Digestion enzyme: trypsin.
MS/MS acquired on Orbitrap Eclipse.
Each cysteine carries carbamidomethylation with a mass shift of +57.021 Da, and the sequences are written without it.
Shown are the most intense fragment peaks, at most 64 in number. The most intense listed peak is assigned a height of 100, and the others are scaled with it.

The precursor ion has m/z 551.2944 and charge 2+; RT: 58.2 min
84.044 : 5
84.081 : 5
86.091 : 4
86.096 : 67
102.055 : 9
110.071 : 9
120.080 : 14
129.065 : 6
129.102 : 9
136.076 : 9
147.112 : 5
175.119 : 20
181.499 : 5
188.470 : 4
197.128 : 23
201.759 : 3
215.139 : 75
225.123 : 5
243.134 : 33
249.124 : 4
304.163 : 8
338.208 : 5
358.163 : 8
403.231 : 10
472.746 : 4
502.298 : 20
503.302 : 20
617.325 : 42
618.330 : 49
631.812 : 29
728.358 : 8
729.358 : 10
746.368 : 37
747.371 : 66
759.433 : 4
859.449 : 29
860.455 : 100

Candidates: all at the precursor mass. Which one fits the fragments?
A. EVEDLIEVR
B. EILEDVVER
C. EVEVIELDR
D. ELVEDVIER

Best fit: B
Looking at matched b and y ions, we get 3 for A, 8 for B, 3 for C and 4 for D.

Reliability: secure
Annotated peaks:
mz,ion
175.119,y1
304.163,y2
403.231,y3
502.298,y4
617.325,y5
746.368,y6
859.449,y7
243.134,b2
728.358,y6-18
225.123,b2-18
338.208,b3-18
102.055,a1
215.139,a2
358.163,LED internal
84.044,imm E-18
86.096,imm L/I